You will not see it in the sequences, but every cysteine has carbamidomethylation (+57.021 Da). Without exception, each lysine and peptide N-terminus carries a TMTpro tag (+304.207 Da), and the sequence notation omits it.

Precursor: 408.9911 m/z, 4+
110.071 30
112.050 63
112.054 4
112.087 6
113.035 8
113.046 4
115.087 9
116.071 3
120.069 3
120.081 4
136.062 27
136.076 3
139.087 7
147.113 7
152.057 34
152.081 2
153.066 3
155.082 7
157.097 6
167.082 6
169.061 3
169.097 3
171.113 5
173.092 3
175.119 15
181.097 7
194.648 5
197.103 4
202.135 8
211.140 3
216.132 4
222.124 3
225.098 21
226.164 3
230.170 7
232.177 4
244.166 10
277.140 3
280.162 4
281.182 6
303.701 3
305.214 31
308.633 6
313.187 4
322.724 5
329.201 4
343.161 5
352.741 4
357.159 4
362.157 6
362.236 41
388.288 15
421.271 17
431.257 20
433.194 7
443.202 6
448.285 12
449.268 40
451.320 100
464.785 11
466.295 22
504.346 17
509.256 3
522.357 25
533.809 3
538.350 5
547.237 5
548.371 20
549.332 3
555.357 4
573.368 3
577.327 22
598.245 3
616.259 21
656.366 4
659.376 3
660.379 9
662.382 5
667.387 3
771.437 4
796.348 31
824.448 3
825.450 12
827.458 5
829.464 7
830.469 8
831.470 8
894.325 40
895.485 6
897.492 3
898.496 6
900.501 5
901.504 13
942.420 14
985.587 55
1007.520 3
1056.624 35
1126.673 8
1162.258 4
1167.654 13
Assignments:
m/z 110.071: Imm-H
m/z 112.087: Imm-R-NH3
m/z 226.164: y1^2+
m/z 281.182: y4^3+
m/z 305.214: tag ion
m/z 329.201: y6^3+
m/z 352.741: y3^2+
m/z 362.236: b1
m/z 421.271: y4^2+
m/z 431.257: b2-H2O
m/z 449.268: b2
m/z 451.320: y1
m/z 464.785: y5^2+
m/z 548.371: y2
m/z 549.332: a3
m/z 577.327: b3
m/z 985.587: y6
m/z 1056.624: y7
m/z 1167.654: y8-NH3
First choice: GSQAGSHRPK
Match confidence: near certain
Modifications: only the fixed ones
Calculated monoisotopic mass: 1631.9353 Da
Intensity explained: 40%
Bond coverage: 9 of 9
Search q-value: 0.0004
Organism: Rattus norvegicus
Neutral mass: 1631.935 Da
Order taken from the database: none

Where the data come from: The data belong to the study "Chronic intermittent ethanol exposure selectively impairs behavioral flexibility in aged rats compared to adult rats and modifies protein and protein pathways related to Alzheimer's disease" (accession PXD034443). In terms of species, the sample is from Rattus norvegicus. The proteins had been digested by trypsin. Note that the instrument was Q Exactive HF.